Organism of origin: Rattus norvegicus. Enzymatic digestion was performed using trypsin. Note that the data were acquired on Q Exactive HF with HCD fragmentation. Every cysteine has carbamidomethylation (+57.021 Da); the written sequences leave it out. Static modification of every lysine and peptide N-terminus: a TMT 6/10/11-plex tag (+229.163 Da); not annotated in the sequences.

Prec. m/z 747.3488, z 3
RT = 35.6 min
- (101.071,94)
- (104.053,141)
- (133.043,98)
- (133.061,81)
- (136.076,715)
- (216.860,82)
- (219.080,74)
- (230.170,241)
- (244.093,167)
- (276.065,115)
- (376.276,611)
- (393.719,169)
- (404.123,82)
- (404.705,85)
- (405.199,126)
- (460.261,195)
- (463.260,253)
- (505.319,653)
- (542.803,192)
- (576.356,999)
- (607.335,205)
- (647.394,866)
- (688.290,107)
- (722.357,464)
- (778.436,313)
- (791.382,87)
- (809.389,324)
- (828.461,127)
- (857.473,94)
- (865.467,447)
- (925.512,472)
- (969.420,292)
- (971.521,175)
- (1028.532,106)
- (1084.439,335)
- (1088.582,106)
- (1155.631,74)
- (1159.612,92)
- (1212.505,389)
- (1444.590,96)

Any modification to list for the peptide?
No, nothing to report.

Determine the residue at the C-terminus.
K, lysine.

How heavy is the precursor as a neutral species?
2239.025 Da, the result of (m/z minus 1.00728) times 3.

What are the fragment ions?
y1 376.276 | y2 505.319 | y3 576.356 | y4 647.394 | y5 778.436 | y6 865.467 | y7 1028.532 | b2 460.261 | b3 607.335 | b4 722.357 | b5 809.389 | b6 969.420 | b7 1084.439 | b8 1212.505 | b5-H2O 791.382 | b10-H2O 1444.590 | int(SM) 219.080 | int(DQ) 244.093 | int(CD) 276.065 | int(CDQ) 404.123 | imm(Q) 101.071 | imm(M) 104.053 | imm(C(cam)) 133.043 | imm(Y) 136.076 | tag ion 230.170

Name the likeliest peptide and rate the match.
{"TEFDSCDQYSMAAEK": "99%"}

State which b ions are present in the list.
b2, b3, b4, b5, b6, b7 and b8.